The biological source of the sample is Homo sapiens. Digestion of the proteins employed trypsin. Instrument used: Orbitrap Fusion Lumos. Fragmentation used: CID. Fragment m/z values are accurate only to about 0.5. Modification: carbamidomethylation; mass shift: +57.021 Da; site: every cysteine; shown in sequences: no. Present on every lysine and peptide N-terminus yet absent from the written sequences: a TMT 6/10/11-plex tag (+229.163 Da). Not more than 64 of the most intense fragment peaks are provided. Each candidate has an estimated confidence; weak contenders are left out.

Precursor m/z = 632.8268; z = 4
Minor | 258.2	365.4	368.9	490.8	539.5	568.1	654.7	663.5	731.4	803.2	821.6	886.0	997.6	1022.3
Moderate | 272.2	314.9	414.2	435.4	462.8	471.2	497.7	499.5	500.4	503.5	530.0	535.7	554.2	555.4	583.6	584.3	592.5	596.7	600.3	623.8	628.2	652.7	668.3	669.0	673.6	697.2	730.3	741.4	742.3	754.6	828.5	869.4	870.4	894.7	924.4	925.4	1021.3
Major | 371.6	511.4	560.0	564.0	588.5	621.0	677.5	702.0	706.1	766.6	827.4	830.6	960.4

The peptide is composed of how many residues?
22 residues in total.

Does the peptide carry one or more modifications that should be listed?
Yes: phosphorylation on S20.

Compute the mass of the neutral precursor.
From (m/z − 1.00728) × 4 we get 2527.278 Da.

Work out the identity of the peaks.
y2+ 272.2
b4++ 314.9
b6++ 435.4
y9++ 511.4
y11-H3PO4++ 539.5
y10++ 560.0
y11++ 588.5
b4+ 628.2
y14-H3PO4++ 652.7
b11-H2O++ 668.3
y13++ 673.6
b11++ 677.5
y14++ 702.0
b12++ 706.1
y6+ 730.3
y6+ M+1 731.4
b5+ 741.4
b5+ M+1 742.3
b13++ 754.6
y15++ 766.6
y7+ 827.4
y7+ M+1 828.5
y16++ 830.6
b6+ 869.4
b6+ M+1 870.4
y17++ 894.7
y8+ 924.4
y8+ M+1 925.4
y9+ 1021.3
y9+ M+1 1022.3

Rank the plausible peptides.
AAQQLQQEGGLGPPPPPPPS(ph)PR
Confidence: 99%